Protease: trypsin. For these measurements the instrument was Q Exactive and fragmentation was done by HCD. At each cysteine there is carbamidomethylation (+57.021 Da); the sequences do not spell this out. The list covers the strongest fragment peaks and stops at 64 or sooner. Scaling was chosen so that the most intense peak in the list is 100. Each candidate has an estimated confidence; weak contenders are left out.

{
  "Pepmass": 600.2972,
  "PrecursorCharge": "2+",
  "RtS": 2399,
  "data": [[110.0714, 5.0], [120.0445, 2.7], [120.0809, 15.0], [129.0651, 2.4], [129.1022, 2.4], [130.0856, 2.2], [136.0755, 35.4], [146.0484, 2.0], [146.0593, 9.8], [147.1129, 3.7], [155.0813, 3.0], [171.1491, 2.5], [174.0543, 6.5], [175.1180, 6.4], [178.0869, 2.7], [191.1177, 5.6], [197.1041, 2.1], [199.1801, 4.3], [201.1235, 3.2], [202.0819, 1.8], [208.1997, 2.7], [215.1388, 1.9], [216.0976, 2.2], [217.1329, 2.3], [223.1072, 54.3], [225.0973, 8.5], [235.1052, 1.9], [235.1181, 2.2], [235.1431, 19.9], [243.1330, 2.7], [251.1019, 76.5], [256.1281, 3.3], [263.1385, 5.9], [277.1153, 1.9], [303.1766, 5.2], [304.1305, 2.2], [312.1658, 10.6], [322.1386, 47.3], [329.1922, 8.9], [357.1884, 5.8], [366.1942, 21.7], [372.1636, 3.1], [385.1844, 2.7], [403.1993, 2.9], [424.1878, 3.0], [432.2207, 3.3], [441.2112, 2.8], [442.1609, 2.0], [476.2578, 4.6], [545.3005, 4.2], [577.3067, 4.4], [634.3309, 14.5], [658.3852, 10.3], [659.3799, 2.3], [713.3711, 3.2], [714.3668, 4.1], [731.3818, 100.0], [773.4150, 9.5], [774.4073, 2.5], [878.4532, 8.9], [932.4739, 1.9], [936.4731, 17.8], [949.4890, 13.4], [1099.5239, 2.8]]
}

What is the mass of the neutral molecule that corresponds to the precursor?
The neutral mass is 1198.580 Da, from (m/z − 1.00728) × 2.

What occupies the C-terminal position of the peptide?
Arginine, i.e. R.

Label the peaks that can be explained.
y1 (175.1180), y3 (329.1922), y4 (476.2578), y5 (577.3067), y6 (634.3309), y7 (731.3818), y7(2+) (366.1942), y8 (878.4532), y9 (949.4890), b2 (251.1019), b3 (322.1386), y3-NH3 (312.1658), y7-H2O (713.3711), y7-H2O(2+) (357.1884), b3-H2O (304.1305), a2 (223.1072), internal-PG (155.0813), internal-YA (235.1052), internal-PGT (256.1281), internal-FPGT (403.1993), imm(F) (120.0809), imm(Y) (136.0755)

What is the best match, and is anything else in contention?
SYAFPGTFPGR
Confidence: 99%